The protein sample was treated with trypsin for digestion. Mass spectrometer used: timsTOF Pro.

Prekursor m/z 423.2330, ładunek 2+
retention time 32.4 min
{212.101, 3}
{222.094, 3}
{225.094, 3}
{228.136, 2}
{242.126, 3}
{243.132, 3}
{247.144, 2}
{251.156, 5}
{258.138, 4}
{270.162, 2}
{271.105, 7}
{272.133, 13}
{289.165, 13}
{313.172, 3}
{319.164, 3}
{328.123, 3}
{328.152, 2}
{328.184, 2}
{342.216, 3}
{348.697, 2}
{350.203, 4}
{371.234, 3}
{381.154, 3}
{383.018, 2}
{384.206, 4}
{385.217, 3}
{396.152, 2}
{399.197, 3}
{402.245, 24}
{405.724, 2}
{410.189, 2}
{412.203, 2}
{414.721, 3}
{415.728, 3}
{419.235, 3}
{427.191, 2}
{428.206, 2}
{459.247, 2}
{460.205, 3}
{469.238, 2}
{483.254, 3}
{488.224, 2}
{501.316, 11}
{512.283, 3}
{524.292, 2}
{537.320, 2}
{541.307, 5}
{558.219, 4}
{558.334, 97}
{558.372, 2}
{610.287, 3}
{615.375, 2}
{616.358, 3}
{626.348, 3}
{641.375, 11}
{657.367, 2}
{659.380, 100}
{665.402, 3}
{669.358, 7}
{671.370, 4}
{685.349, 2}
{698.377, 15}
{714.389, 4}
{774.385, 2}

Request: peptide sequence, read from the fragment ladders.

Precursor (2+) at m/z 423.2330: neutral mass 844.451 Da.

In the y series, reading runs from the C-terminus and begins at water plus a proton (19.018):
y2 289.165: +270.147 = a gap that may be N + R (this step gives no order)
y3 402.245: +113.080 = L/I
y4 501.316: +99.071 = V
y5 558.334: +57.018 = G
y6 659.380: +101.046 = T
Subtracting the last y ion from MH+: 186.08 = W

Reading, N- to C-terminus: WTGVL[270.147] (unresolved stretches are given as masses). L is written for L/I.

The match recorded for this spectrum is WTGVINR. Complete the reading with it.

270.147 Da is NR, whose residues add up to 270.144.
Total: 844.456 Da calculated, 844.451 Da from the precursor.

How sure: very high, 99%
Interpreted peaks: y(6) at 659.380, y(5) at 558.334, y(3) at 402.245, y(2) at 289.165, y(2)-NH3 at 272.133, y(4) at 501.316, y(6)-H2O at 641.375, y(4)++ at 251.156, y(5)-NH3 at 541.307, y(3)-NH3 at 385.217, precursor-NH3++ at 414.721, int. IN at 228.136